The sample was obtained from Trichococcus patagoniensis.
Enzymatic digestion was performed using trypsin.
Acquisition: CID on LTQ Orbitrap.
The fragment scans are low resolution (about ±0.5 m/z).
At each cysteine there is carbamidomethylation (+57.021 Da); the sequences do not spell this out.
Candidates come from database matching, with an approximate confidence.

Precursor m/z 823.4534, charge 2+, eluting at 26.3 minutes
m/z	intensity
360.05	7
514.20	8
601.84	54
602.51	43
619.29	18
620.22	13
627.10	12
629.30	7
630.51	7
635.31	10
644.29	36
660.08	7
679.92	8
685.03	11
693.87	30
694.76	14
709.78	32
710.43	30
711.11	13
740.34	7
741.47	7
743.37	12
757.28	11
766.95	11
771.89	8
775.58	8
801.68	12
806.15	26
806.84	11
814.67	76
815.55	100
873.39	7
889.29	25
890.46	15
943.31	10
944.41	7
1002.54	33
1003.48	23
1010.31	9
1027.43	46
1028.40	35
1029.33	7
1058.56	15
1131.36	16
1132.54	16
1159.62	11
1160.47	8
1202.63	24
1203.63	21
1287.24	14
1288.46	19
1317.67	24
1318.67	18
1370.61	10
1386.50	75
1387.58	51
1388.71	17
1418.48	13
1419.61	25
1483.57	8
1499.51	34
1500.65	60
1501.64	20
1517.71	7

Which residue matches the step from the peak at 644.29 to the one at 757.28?
The distance between the peaks is 112.99, which fits the residue mass of leucine or isoleucine (L/I), 113.08.

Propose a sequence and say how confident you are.
1) NLTDAEINRPYVIK	99%

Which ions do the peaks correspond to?
619.29	y(5)
775.58	y(6)
1002.54	y(8)
1202.63	y(10)
601.84	y(10) 2+
1317.67	y(11)
709.78	y(12) 2+
644.29	b(6)
757.28	b(7)
1027.43	b(9)
514.20	b(9) 2+
1386.50	b(12)
693.87	b(12) 2+
627.10	b(6)-NH3
740.34	b(7)-NH3
814.67	precursor-H2O 2+
1003.48	y(8) isotope
1028.40	b(9) isotope
1203.63	y(10) isotope
1318.67	y(11) isotope
1387.58	b(12) isotope